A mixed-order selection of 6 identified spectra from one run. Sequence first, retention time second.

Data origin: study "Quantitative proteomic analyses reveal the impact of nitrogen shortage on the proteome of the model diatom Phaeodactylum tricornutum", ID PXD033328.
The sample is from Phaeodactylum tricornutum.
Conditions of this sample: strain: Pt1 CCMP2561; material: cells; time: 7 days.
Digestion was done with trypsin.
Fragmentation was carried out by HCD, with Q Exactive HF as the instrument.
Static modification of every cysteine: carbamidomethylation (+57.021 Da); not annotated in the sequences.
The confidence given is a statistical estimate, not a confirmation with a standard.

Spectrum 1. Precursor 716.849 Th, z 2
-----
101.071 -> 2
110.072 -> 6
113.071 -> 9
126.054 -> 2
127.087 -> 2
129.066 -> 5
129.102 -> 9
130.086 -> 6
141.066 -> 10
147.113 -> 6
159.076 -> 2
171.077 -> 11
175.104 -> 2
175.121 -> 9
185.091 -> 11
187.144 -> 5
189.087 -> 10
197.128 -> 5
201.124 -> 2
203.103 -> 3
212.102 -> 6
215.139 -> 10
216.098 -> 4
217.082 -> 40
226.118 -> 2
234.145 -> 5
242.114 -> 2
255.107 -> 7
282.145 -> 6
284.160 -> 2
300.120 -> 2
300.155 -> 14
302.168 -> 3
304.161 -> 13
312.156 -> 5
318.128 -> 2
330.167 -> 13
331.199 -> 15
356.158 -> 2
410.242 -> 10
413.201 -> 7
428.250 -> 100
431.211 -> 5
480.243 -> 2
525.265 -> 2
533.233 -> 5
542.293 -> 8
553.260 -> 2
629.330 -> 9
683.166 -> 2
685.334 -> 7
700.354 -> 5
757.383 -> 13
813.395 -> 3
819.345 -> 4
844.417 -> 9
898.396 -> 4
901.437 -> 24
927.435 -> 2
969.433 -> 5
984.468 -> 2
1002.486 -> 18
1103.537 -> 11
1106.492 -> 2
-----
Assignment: TDLTTGSGASNPPSK
Chance of being right: 99%
Assigned peaks:
147.113 y_1+
234.145 y_2+
331.199 y_3+
428.250 y_4+
542.293 y_5+
629.330 y_6+
757.383 y_8+
844.417 y_9+
901.437 y_10+
1002.486 y_11+
1103.537 y_12+
217.082 b_2+
330.167 b_3+
431.211 b_4+
129.102 y_1-H2O+
130.086 y_1-NH3+
410.242 y_4-H2O+
525.265 y_5-NH3+
984.468 y_11-H2O+
312.156 b_3-H2O+
413.201 b_4-H2O+
189.087 a_2+
302.168 a_3+
101.071 int. GA-CO
129.066 int. GA
141.066 int. TG-H2O
159.076 int. TG
185.091 int. PS
187.144 int. LT-CO
197.128 int. LT-H2O
203.103 int. TT
212.102 int. NP
215.139 int. LT
216.098 int. SGA
282.145 int. PPS
tR = 14.0 min

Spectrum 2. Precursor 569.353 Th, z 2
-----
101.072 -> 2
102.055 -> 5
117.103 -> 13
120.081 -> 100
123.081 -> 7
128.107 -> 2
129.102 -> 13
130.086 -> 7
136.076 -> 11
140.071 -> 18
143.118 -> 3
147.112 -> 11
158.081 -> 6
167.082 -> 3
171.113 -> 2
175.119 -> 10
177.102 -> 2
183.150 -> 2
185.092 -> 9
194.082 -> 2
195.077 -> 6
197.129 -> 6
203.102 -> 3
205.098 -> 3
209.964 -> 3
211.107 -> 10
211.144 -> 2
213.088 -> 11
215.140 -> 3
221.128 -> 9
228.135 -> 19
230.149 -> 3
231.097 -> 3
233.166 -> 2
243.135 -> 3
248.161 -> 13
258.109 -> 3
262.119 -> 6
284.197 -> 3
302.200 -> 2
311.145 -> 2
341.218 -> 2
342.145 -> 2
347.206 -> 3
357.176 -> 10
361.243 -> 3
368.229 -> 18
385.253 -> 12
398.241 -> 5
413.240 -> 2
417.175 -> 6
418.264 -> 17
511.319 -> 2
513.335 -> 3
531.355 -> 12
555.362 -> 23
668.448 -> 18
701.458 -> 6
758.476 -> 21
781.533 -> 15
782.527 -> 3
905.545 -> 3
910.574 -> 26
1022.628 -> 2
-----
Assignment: VQELLGIPIR
Chance of being right: 99%
Assigned peaks:
175.119 y_1+
385.253 y_3+
555.362 y_5+
668.448 y_6+
781.533 y_7+
910.574 y_8+
228.135 b_2+
357.176 b_3+
368.229 y_3-NH3+
211.107 b_2-NH3+
284.197 int. LLG
413.240 int. ELLG
101.072 imm. Q
102.055 imm. E
tR = 80.1 min

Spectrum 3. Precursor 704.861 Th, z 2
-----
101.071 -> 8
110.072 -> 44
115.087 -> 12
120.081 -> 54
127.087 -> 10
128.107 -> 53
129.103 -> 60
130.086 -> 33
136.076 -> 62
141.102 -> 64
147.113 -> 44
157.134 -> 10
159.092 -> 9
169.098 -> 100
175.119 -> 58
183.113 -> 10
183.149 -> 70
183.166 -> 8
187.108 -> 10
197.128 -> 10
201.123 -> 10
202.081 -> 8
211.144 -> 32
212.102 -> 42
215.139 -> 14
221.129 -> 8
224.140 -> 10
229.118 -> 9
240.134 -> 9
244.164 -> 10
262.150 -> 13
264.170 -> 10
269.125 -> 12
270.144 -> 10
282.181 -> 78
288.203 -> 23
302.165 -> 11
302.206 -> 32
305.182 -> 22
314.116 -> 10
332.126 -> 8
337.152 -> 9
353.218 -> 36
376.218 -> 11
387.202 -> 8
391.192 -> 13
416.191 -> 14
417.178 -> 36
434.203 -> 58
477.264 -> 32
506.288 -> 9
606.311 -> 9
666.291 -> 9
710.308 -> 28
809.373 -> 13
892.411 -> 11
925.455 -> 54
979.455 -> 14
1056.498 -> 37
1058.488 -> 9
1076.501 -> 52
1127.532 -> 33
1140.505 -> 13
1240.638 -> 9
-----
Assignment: APIAMGYVETASAK
Chance of being right: 99%
Assigned peaks:
147.113 y_1+
305.182 y_3+
376.218 y_4+
477.264 y_5+
606.311 y_6+
925.455 y_9+
1056.498 y_10+
1127.532 y_11+
1240.638 y_12+
169.098 b_2+
282.181 b_3+
353.218 b_4+
129.103 y_1-H2O+
130.086 y_1-NH3+
201.123 y_2-NH3+
264.170 b_3-H2O+
141.102 a_2+
136.076 imm. Y
tR = 47.7 min

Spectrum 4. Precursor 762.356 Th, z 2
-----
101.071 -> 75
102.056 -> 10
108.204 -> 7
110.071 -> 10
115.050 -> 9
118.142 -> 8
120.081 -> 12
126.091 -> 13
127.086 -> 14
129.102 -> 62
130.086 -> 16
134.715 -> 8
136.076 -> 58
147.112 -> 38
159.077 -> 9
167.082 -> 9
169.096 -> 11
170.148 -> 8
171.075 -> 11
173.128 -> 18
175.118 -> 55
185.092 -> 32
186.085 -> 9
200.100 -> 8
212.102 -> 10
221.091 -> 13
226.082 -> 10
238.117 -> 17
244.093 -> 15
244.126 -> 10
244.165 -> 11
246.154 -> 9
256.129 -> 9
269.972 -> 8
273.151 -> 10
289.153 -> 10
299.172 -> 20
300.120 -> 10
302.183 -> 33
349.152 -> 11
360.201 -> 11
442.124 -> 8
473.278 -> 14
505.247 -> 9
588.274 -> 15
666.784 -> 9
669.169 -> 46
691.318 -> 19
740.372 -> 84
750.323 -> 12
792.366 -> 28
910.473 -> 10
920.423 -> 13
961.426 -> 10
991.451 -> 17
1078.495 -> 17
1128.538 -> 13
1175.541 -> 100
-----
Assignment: YGQPSAQTGEACVR
Chance of being right: 90%
Assigned peaks:
175.118 y_1+
505.247 y_4+
691.318 y_6+
792.366 y_7+
920.423 y_8+
991.451 y_9+
1078.495 y_10+
1175.541 y_11+
588.274 y_11++
221.091 b_2+
349.152 b_3+
238.117 int. PSA-H2O
256.129 int. PSA
101.071 imm. Q
102.056 imm. E
136.076 imm. Y
tR = 15.7 min

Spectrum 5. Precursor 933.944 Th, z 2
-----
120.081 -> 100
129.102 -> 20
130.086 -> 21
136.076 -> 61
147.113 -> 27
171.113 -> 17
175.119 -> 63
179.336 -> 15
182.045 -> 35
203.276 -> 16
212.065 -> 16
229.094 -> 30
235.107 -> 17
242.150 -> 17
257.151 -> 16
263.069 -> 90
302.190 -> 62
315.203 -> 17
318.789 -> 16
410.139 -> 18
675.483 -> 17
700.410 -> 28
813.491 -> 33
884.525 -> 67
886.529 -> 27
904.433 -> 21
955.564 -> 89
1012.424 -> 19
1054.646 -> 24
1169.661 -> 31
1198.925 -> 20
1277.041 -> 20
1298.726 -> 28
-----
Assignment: DM(ox)FCQDVAALQNLGIR
Chance of being right: 99%
Assigned peaks:
175.119 y_1+
700.410 y_6+
813.491 y_7+
884.525 y_8+
955.564 y_9+
1054.646 y_10+
1169.661 y_11+
263.069 b_2+
410.139 b_3+
171.113 int. VA
242.150 int. LQ
120.081 imm. F
tR = 96.3 min

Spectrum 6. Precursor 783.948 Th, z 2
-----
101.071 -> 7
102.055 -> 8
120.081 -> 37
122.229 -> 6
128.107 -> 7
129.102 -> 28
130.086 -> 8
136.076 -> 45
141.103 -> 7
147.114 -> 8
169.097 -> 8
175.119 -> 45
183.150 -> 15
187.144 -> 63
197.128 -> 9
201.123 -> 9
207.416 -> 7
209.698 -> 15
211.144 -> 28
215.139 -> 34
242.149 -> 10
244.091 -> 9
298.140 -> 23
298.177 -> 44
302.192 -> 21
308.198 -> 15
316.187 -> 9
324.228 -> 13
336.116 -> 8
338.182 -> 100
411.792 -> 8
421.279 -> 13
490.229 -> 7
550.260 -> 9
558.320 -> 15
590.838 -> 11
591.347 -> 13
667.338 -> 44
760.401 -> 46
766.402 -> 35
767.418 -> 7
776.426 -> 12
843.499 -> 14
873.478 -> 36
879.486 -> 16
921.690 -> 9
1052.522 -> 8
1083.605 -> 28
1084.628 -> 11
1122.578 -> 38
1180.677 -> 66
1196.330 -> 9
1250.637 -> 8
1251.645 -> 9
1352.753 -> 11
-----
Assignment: TLTAPPILPLPDYR
Chance of being right: 99%
Assigned peaks:
175.119 y_1+
338.182 y_2+
550.260 y_4+
760.401 y_6+
873.478 y_7+
1083.605 y_9+
1180.677 y_10+
590.838 y_10++
1352.753 y_12+
215.139 b_2+
316.187 b_3+
197.128 b_2-H2O+
298.177 b_3-H2O+
187.144 a_2+
141.103 int. AP-CO
169.097 int. AP
183.150 int. PI-CO
211.144 int. PI
308.198 int. PPI
324.228 int. PIL
421.279 int. PPIL
136.076 imm. Y
tR = 92.6 min